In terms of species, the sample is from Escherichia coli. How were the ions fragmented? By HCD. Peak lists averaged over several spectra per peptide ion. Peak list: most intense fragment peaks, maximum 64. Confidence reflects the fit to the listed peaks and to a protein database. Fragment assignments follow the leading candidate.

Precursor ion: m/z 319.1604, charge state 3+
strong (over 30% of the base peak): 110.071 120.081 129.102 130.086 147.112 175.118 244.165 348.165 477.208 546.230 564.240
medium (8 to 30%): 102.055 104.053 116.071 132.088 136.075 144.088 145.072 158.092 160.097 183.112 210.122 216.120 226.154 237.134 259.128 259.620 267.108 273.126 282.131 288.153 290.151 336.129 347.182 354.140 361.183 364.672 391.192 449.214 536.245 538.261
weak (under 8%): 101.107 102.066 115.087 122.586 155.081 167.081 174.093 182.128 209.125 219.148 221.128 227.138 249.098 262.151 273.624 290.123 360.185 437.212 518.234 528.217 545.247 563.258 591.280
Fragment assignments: 147.112 is y1, 244.165 is y2, 122.586 is y2^2, 591.280 is y5, 364.672 is y6^2, 129.102 is y1-18, 130.086 is y1-17, 226.154 is y2-18, 227.138 is y2-17, 210.122 is b2-18, 347.182 is b3-18, 348.165 is b3-17, 174.093 is b3-18^2, 477.208 is b4-17, 563.258 is b5-18, 564.240 is b5-17, 282.131 is b5-18^2, 237.134 is internal VH, 249.098 is internal HE-18, 267.108 is internal HE, 336.129 is internal HES-18, 354.140 is internal HES, 101.107 is imm K, 102.055 is imm E, 104.053 is imm M, 110.071 is imm H
Suggested sequence: QVHESMPK
Certainty: almost certain
Could also be: none close
Chemical formula: C40H66N12O13S | Share of listed intensity explained: 60% | Bonds covered: 4 of 7 | From protein: Ubiquinone biosynthesis accessory factor UbiK (ubiK, Q46868) | Protein positions: 13-20